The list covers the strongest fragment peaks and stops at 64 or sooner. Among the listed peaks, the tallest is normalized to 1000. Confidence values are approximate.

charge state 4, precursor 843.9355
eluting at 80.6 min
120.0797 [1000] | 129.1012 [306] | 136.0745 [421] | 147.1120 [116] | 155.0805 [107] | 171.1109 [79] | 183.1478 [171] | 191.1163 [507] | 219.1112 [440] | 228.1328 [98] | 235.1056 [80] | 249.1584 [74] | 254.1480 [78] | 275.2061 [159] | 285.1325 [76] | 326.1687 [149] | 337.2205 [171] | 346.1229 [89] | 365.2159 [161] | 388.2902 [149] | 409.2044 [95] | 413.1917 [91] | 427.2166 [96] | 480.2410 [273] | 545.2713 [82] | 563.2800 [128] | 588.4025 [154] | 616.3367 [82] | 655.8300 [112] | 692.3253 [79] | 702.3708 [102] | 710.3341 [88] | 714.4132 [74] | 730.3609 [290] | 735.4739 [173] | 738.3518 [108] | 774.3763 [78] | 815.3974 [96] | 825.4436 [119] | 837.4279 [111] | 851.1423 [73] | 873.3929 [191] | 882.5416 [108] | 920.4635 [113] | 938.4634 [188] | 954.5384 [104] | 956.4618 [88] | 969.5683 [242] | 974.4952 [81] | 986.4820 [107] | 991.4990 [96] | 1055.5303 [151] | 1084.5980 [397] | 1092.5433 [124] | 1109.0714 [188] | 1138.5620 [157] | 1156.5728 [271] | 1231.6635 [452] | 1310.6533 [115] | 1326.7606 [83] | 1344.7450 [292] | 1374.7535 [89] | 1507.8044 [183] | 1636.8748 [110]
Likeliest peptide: FAVQFHPEVTPGPIDTEYLFDSFFSLIKK
Conf.: confident
Formula: C163H234N34O44; Error: +0.3 ppm; Explained intensity: 75%; Bond coverage: 18 of 28; Protein match: Carbamoyl-phosphate synthase [ammonia], mitochondrial (CPS1, P31327); Location: 372-400; Species: Homo sapiens; Observed mass: 3371.713 Da; Stretches of unproven order: F1-A2, V3-H6, P7-E8, P11-G12, P13-T16, S25-L26
Peak identities: 147.11 [y1]; 275.21 [y2]; 388.29 [y3]; 588.40 [y5]; 735.47 [y6]; 882.54 [y7]; 969.57 [y8]; 1084.60 [y9]; 1231.66 [y10]; 616.34 [y10^2+]; 1344.75 [y11]; 1507.80 [y12]; 1636.87 [y13]; 1109.07 [y19^2+]; 219.11 [b2]; 730.36 [b6]; 956.46 [b8]; 1055.53 [b9]; 1156.57 [b10]; 1310.65 [b12]; 655.83 [b12^2+]; 129.10 [y1-18]; 974.50 [y16-18^2+]; 1138.56 [b10-18]; 191.12 [a2]; 702.37 [a6]; 155.08 [int. PG]; 171.11 [int. AV]; 228.13 [int. VQ]; 235.11 [int. SF]; 285.13 [int. FH]; 326.17 [int. PEV]; 346.12 [int. DTE]; 365.22 [int. PGPI]; 413.19 [int. QFH]; 427.22 [int. PEVT]; 480.24 [int. PGPID]; 120.08 [immonium F]; 136.07 [immonium Y]

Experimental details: The sample analysed here came from Homo sapiens. Sample details: clinical group: histologically normal; time: fetal; material: liver; extract: basic reversed-phase peptide fractionation; method: basic reversed-phase fractionation, LTQ Orbitrap Elite; fraction: 03. The spectra were recorded with HCD fragmentation.